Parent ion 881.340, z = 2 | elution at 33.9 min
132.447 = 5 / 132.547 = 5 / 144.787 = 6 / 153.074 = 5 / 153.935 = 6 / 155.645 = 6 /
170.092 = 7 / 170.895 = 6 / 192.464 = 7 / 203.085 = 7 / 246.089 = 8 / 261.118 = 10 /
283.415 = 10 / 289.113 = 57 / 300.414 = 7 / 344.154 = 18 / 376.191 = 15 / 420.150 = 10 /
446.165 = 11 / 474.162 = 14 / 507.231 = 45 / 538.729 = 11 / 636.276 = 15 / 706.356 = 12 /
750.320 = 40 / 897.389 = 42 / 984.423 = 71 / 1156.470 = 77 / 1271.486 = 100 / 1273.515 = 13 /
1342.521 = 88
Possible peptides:
#1 SSNMADGDSFNEMNSR (confidence 0.99)
Mods: none
Bond coverage: 10 of 15
From protein: Armadillo repeat-containing protein 1 (ARMC1, Q9NVT9)
Location: 112-127
Organism: Homo sapiens
Fragment annotation:
132.447 = 5 ? / 132.547 = 5 ? / 144.787 = 6 ? / 153.074 = 5 ? / 153.935 = 6 ? / 155.645 = 6 ? /
170.092 = 7 ? / 170.895 = 6 ? / 192.464 = 7 ? / 203.085 = 7 int MA / 246.089 = 8 int NM / 261.118 = 10 a3+ /
283.415 = 10 ? / 289.113 = 57 b3+ / 300.414 = 7 ? / 344.154 = 18 ? / 376.191 = 15 y3+ / 420.150 = 10 b4+ /
446.165 = 11 ? / 474.162 = 14 b5-NH3+ / 507.231 = 45 y4+ / 538.729 = 11 ? / 636.276 = 15 y5+ / 706.356 = 12 ? /
750.320 = 40 y6+ / 897.389 = 42 y7+ / 984.423 = 71 y8+ / 1156.470 = 77 y10+ / 1271.486 = 100 y11+ / 1273.515 = 13 ? /
1342.521 = 88 y12+

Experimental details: The sample was obtained from Homo sapiens. Fragmented by HCD.